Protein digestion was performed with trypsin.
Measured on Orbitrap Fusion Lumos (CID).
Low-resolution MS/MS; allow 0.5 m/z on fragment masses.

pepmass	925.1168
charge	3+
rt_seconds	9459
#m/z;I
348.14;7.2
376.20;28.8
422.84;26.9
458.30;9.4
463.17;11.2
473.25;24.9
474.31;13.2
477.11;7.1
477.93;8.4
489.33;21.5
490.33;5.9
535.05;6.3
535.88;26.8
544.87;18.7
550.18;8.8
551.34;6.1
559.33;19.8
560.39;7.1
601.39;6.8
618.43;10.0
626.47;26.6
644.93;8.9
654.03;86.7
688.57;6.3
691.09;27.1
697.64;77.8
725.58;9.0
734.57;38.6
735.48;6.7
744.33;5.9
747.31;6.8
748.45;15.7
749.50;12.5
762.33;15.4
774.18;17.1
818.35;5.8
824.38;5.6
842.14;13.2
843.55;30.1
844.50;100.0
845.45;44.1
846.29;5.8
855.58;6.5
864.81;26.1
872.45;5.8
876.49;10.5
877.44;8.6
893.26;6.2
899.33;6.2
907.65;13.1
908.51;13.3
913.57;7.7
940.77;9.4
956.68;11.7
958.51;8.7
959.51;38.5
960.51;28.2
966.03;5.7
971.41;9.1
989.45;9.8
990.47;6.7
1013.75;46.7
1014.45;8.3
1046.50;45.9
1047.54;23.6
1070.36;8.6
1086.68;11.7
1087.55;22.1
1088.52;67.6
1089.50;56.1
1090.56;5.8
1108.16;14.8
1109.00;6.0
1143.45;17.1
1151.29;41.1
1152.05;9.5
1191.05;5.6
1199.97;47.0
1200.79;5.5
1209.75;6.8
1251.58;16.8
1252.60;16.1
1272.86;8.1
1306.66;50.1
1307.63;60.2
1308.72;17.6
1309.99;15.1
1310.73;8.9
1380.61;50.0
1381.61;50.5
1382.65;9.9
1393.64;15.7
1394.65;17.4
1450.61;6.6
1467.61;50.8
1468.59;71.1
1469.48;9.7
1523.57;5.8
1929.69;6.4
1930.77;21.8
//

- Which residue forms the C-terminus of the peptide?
  K, lysine.

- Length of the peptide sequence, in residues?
  It has 20 residues.

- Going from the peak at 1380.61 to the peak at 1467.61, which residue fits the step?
  Subtraction gives 87.00, which matches the residue mass of serine (S) (87.03).

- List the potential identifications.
  [TMT6plex]-PMPMDTSVYESPYSDPEELK[TMT6plex] - 0.99

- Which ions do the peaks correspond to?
  376.20: y1 | 489.33: y2 | 618.43: y3 | 747.31: y4 | 844.50: y5 | 422.84: y5 2+ | 959.51: y6 | 1046.50: y7 | 1209.75: y8 | 1306.66: y9 | 654.03: y9 2+ | 1393.64: y10 | 697.64: y10 2+ | 762.33: y11 2+ | 843.55: y12 2+ | 893.26: y13 2+ | 458.30: b2 | 989.45: b7 | 1088.52: b8 | 544.87: b8 2+ | 1251.58: b9 | 626.47: b9 2+ | 1380.61: b10 | 691.09: b10 2+ | 1467.61: b11 | 734.57: b11 2+ | 864.81: b13 2+ | 1929.69: b15 | 1013.75: b16 2+ | 1143.45: b18 2+ | 1199.97: b19 2+ | 601.39: y3-NH3 | 971.41: b7-H2O | 855.58: b13-H2O 2+ | 490.33: y2 iso1 | 845.45: y5 iso1 | 960.51: y6 iso1 | 990.47: b7 iso1 | 1047.54: y7 iso1 | 1089.50: b8 iso1 | 1252.60: b9 iso1 | 1381.61: b10 iso1

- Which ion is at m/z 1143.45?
  m/z 1143.45, ion b18 2+, the first 18 residues (PMPMDTSVYESPYSDPEE), charge 2+.